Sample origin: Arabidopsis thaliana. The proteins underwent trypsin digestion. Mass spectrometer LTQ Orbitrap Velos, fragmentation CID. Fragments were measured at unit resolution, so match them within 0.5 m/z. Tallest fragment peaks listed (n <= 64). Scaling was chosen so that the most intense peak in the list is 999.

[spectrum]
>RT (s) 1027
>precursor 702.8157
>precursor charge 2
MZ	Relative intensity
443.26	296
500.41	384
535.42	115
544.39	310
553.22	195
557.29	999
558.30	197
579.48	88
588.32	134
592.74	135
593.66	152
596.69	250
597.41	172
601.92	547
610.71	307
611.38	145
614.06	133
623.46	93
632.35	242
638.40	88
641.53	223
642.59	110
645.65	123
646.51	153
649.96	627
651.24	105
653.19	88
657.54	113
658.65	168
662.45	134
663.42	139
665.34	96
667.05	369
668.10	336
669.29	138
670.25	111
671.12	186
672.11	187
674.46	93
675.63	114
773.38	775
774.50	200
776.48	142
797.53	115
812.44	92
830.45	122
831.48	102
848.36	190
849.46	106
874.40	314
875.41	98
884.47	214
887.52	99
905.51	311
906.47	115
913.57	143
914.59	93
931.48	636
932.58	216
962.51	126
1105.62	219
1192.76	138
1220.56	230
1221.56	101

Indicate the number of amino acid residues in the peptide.
14 residues.

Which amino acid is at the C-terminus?
R = arginine.

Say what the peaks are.
443.26 = y4, 500.41 = y5 +G, 557.29 = y6 +G, 773.38 = y8 +SE, 874.40 = y9 +T, 931.48 = y10 +G, 1105.62 = y11 +C(+71.04), 1220.56 = y12 +D, 610.71 = y12++, 632.35 = b6, 848.36 = b8 +SE, 905.51 = b9 +G, 962.51 = b10 +G, 830.45 = b8-H2O, 558.30 = y6 M+1, 774.50 = y8 M+1, 849.46 = b8 M+1, 875.41 = y9 M+1, 906.47 = b9 M+1, 932.58 = y10 M+1, 1221.56 = y12 M+1

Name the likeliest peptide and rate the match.
AIDC(+71.04)GTSEGGPNGR
Confidence: strong

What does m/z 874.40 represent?
The ion observed at m/z 874.40 is y9. It represents the last 9 residues (TSEGGPNGR), charge 1+.